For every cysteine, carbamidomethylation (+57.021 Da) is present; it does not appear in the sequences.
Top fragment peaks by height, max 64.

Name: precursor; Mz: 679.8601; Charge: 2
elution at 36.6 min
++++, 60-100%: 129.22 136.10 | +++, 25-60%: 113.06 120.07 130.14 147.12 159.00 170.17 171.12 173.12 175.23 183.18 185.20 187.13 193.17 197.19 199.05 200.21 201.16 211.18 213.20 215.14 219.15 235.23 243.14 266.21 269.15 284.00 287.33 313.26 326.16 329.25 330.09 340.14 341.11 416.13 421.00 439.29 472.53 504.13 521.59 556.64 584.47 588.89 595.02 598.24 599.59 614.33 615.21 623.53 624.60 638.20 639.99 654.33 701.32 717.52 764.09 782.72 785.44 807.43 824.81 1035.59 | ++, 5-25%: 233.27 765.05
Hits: {"IPIDLMSFSAHK": "99%"}
Modifications: none
Calculated mass: 1357.7064 Da
Mass error: -0.6 ppm
Share of listed intensity explained: 25%
Source protein: Cysteine desulfurase IscS (iscS, P57657)
Location: 195-206
Neutral mass: 1357.706 Da
Peak identities: [(147.12, "y1"), (284.00, "y2"), (807.43, "y7"), (1035.59, "y9"), (623.53, "y11(2+)"), (211.18, "b2"), (439.29, "b4"), (129.22, "y1-H2O"), (266.21, "y2-H2O"), (193.17, "b2-H2O"), (183.18, "a2"), (120.07, "F immonium")]

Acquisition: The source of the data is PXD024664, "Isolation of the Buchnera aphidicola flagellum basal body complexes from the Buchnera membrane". The analysed material came from Buchnera aphidicola str. APS (Acyrthosiphon pisum). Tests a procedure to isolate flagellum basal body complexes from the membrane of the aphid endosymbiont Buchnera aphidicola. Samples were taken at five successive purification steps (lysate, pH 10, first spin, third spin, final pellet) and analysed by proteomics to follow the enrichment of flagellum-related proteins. Digested with trypsin. Spectra were acquired on Orbitrap Fusion. Low-resolution MS/MS; allow 0.5 m/z on fragment masses.